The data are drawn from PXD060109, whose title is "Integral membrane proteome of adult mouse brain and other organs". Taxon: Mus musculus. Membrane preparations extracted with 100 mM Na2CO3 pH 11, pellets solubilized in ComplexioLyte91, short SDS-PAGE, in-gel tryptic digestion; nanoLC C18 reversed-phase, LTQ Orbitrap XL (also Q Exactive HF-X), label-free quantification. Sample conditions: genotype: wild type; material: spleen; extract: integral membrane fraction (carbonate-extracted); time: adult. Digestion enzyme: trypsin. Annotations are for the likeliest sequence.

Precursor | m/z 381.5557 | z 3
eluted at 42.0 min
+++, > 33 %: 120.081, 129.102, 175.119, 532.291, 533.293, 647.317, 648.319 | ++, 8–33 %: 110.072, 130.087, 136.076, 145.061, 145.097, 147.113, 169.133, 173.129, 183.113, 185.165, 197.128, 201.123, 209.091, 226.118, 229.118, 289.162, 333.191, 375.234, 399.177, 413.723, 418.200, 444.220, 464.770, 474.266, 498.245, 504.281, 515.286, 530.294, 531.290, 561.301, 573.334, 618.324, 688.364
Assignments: {"175.119": "y1 +R", "474.266": "y4 +GIE", "573.334": "y5 +V", "688.364": "y6 +D", "185.165": "a2"}
Leading candidate: VINKDVGIER (90%)
Chemical formula: C49H87N15O16; Theoretical neutral mass: 1141.6455 Da; Bond coverage: 4 of 9; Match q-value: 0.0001; Protein's organism: Mus musculus; Order not shown by the fragments: V1-K4, G7-E9